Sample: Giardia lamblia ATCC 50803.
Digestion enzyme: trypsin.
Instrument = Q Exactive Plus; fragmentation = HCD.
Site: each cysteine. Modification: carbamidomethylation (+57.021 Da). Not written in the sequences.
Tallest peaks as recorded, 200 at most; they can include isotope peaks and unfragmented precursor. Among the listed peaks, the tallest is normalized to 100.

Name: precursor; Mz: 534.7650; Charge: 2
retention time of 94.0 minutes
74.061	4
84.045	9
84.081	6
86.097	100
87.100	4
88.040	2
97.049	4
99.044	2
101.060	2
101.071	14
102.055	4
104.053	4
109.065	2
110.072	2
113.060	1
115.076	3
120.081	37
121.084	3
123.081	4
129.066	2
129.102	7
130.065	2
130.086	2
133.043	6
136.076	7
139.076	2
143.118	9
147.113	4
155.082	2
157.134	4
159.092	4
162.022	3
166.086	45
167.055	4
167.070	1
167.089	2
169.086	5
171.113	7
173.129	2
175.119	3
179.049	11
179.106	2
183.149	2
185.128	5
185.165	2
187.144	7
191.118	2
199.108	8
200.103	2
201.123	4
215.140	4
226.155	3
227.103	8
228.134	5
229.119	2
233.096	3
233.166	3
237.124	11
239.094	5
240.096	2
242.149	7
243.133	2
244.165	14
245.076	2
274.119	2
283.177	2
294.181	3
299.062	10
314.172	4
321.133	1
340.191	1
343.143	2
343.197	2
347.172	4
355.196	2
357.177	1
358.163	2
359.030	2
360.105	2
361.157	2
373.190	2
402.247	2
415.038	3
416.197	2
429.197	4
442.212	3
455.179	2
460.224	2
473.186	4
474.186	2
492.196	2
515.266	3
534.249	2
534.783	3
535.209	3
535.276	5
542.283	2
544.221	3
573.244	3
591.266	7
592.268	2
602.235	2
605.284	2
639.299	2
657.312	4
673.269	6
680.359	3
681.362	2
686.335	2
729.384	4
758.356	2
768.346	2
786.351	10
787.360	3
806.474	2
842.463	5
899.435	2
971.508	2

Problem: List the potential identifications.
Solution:
* VAGMTMIQAF, 0.99

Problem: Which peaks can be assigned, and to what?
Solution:
86.097 Imm-L/I
166.086 y1
120.081 Imm-F
101.071 Imm-Q
237.124 y2
143.118 a2
84.045 Imm-Q-NH3
242.149 internal IQ
591.266 b6
171.113 b2
228.134 b3
87.100 Imm-L/I isotope
104.053 Imm-M
347.172 y3-H2O
74.061 Imm-T
573.244 b6-H2O
233.096 internal MT
121.084 Imm-F isotope
442.212 b5-H2O
200.103 internal QA
167.089 y1 isotope
592.268 b6 isotope
361.157 internal AGMT
686.335 b7-H2O
373.190 internal MIQ
460.224 b5
129.066 internal AG

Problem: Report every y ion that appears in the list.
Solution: y1 and y2.